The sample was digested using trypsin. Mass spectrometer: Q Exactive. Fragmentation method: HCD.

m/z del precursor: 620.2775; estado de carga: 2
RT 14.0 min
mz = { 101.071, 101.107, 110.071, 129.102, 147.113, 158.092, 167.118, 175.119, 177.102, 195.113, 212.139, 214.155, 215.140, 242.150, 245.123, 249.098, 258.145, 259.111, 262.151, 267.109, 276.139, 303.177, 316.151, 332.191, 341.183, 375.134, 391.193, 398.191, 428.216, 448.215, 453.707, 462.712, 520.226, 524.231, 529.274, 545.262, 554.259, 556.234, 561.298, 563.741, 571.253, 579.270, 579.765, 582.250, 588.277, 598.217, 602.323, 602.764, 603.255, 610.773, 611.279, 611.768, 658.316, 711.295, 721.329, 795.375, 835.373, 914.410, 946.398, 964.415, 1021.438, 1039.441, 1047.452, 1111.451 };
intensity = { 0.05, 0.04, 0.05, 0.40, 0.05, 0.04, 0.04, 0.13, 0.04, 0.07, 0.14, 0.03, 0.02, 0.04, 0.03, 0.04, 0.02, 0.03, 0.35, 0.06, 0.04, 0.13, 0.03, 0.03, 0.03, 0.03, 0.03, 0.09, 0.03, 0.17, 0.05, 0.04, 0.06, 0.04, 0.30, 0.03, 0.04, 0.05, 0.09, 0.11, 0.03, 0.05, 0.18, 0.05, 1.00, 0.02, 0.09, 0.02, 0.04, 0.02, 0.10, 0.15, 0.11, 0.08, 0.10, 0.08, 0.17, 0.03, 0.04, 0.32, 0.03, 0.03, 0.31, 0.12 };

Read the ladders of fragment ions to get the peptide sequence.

The precursor at m/z 620.2775, charge 2+, has a neutral mass of 1238.540 Da.

The y ions, taken from the C-terminus, build up from water plus a proton (19.018):
y1 175.119: +156.101 = R
y2 262.151: +87.032 = S
y3 391.193: +129.042 = E
y4 448.215: +57.022 = G
y5 561.298: +113.083 = L/I
y6 721.329: +160.031 = C(+57.02)
y7 835.373: +114.044 = N
y8 964.415: +129.042 = E
y9 1111.451: +147.036 = M(+15.99)
Final y -> MH+: 128.10 = K

So the match is KM[+15.9949]ENC[+57.0215]LGESR, and its mass works out to 1238.538 Da. These steps cannot tell L from I.

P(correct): 99%
Fragment assignments: a1 = 101.11; y1-NH3 = 158.09; y1 = 175.12; b2-CH4SO = 212.14; y2-NH3 = 245.12; b2-NH3 = 259.11; y2 = 262.15; b2 = 276.14; b3-CH4SO = 341.18; y3 = 391.19; y4 = 448.22; y9-CH4SO^2+ = 524.23; y9^2+ = 556.23; y5 = 561.30; parent-CH4SO^2+ = 588.28; parent-NH3^2+ = 611.77; y6 = 721.33; y7 = 835.37; b8-CH4SO = 914.41; y8-H2O = 946.40; y8 = 964.42; y9-CH4SO = 1047.45; y9 = 1111.45